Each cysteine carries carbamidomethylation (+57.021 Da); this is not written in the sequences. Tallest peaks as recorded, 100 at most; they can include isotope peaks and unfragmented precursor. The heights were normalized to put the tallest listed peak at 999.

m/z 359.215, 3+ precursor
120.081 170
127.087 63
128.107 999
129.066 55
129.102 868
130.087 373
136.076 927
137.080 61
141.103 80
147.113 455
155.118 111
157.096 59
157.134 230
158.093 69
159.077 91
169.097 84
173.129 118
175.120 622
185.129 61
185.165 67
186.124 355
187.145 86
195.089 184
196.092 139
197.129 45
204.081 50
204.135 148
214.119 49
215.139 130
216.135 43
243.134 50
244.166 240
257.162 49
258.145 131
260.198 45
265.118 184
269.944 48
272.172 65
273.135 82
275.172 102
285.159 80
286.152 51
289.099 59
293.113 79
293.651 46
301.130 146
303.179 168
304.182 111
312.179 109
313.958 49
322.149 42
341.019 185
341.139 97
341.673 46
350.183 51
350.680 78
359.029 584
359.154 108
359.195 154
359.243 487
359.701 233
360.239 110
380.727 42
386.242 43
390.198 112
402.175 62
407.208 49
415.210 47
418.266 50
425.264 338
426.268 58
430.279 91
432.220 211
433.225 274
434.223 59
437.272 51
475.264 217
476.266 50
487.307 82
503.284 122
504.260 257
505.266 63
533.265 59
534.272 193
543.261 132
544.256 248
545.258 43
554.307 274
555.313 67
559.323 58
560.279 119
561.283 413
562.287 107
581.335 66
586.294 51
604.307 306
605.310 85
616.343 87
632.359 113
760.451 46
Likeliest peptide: TTIKKPTMR
Estimated confidence: 90%
Chemical formula: C46H86N14O13S
Monoisotopic mass: 1074.6219 Da
Matched intensity: 8%
Bond coverage: 6 of 8
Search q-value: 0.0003
Order taken from the database: T7-M8
Labelled peaks: y1 175.120 | y4 504.260 | y5 632.359 | y1-NH3 158.093 | y4 13C 505.266 | y7^2+ 437.272 | y3 407.208 | y6 760.451 | y6^2+ 380.727

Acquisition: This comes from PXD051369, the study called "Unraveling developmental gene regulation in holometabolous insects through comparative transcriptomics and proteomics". The material is from Bombyx mori. Conditions of this sample: material: whole animal; time: pupa, day 3 post-pupation; stage: pupa. Cleaved with trypsin. Fragmentation was carried out by HCD, with Orbitrap Exploris 480 as the instrument.